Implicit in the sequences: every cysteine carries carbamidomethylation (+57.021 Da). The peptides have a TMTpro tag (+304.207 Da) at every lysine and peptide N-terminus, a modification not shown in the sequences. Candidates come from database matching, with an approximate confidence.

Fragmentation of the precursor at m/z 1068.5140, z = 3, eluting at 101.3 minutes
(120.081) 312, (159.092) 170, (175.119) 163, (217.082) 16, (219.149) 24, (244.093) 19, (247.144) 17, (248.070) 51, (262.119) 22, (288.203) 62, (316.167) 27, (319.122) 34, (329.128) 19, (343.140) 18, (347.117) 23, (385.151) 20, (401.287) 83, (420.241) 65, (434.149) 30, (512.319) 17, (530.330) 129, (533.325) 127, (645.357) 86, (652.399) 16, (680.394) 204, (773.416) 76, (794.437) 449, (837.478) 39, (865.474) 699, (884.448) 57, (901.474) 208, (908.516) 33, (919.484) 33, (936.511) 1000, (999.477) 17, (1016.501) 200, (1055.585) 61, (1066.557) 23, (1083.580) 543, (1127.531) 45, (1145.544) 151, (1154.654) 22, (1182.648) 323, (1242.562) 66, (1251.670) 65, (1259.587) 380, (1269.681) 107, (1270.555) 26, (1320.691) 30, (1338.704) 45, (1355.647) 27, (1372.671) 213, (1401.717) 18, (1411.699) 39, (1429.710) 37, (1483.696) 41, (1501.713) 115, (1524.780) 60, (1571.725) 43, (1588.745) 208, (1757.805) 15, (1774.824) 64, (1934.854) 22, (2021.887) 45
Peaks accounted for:
175.119,y1
288.203,y2
401.287,y3
530.330,y4
645.357,y5
773.416,y6
901.474,y7
1016.501,y8
1145.544,y9
1259.587,y10
1372.671,y11
1501.713,y12
1588.745,y13
1774.824,y14
1934.854,y15
2021.887,y16
420.241,b1
533.325,b2
680.394,b3
794.437,b4
865.474,b5
936.511,b6
1083.580,b7
1182.648,b8
1269.681,b9
1429.710,b10
512.319,y4-H2O
884.448,y7-NH3
999.477,y8-NH3
1127.531,y9-H2O
1242.562,y10-NH3
1355.647,y11-NH3
1483.696,y12-H2O
1571.725,y13-NH3
1757.805,y14-NH3
919.484,b6-NH3
1066.557,b7-NH3
1251.670,b9-H2O
1411.699,b10-H2O
652.399,a3
837.478,a5
908.516,a6
1055.585,a7
1154.654,a8
1401.717,a10
217.082,int SE
219.149,int FV-CO
244.093,int NE
247.144,int FV
248.070,int SC
262.119,int FN
319.122,int CW-CO
347.117,int CW
434.149,int SCW
120.081,imm. F
159.092,imm. W
Proposed peptide: DLFNAAFVSCWSELNEDQQDELIR 99%
Chemical formula: C134[13C]7H212N34[15N]2O47S
Monoisotopic mass: 3202.5202 Da
Precursor error: -0.0 ppm
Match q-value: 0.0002
Organism: Rattus norvegicus

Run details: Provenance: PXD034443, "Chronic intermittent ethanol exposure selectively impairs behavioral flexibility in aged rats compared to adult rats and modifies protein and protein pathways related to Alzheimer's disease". Material from Rattus norvegicus was analysed. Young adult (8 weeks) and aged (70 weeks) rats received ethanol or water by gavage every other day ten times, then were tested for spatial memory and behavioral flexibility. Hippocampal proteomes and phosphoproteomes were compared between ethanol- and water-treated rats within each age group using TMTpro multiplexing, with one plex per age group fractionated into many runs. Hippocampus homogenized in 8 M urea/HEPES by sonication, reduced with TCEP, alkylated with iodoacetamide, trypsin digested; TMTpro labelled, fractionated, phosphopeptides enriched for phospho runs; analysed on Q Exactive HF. Sample details: material: hippocampus; time: aged (70 weeks old at start); tmt mix: ethanol gavage and water gavage rats; fraction: 1. Protease for the digest: trypsin. The mass spectrometer was Q Exactive HF.